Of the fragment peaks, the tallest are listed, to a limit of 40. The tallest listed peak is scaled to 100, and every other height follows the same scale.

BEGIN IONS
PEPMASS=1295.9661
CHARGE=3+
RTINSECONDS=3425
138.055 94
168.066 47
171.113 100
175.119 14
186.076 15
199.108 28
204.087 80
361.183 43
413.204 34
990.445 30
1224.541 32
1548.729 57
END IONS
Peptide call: TPPSAGYLVTLSHGTTAAEAPSLDPVQSFSQEAVDEGR (about even)
Observed mass: 3884.876 Da
Fragment ions: 171.113 -> a2, 1548.729 -> y14, 361.183 -> y3, 413.204 -> internal PSLD, 1224.541 -> y11, 990.445 -> y9, 199.108 -> b2, 175.119 -> y1

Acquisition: Sample organism: Equus caballus. Conditions of this sample: material: synovial fluid; health: osteoarthritis; extract: ProteoMiner low-abundance protein enrichment, on-bead tryptic digest. Cleaved with trypsin. Acquisition instrument: Q Exactive.